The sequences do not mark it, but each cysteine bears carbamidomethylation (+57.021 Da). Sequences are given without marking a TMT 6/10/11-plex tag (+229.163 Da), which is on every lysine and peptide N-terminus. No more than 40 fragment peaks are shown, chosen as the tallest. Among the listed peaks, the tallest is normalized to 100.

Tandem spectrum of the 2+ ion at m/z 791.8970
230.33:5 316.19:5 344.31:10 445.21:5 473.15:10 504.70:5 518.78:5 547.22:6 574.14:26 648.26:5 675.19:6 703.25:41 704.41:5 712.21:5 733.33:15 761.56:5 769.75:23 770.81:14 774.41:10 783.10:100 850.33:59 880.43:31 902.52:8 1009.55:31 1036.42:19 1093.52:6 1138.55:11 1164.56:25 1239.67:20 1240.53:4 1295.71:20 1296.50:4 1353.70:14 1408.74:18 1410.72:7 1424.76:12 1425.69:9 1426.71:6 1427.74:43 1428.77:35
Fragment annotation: 547.22 [y4], 733.33 [y5], 880.43 [y6], 1009.55 [y7], 1138.55 [y8], 1239.67 [y9], 344.31 [b1], 445.21 [b2], 574.14 [b3], 703.25 [b4], 850.33 [b5], 1036.42 [b6], 1164.56 [b7], 1295.71 [b8], 1408.74 [b9], 316.19 [a1], 675.19 [a4], 783.10 [parent-H2O++], 704.41 [b4 M+1], 1240.53 [y9 M+1]
Peptide call: NTEEFWQMLR
Match confidence: near certain
PTMs: only the fixed ones | Error: -1.1 ppm | Share of listed intensity explained: 66% | Cleavages seen: 9 of 9 | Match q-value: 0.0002 | Protein match: Narbonolide/10-deoxymethynolide synthase PikA1 (PAPYR_8948, A0ABQ8U9J5) | Measured neutral mass: 1581.779 Da | Residues the ladder does not order: none

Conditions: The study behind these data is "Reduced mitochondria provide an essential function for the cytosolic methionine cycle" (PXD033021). The sample was sourced from Paratrimastix pyriformis. Conditions of this sample: material: cells; tmt channels: differential centrifugation subcellular fractions (LOPIT). Proteolytic enzyme: trypsin. MS2 spectra: CID, acquired on Orbitrap Fusion. Fragment m/z values are accurate only to about 0.5.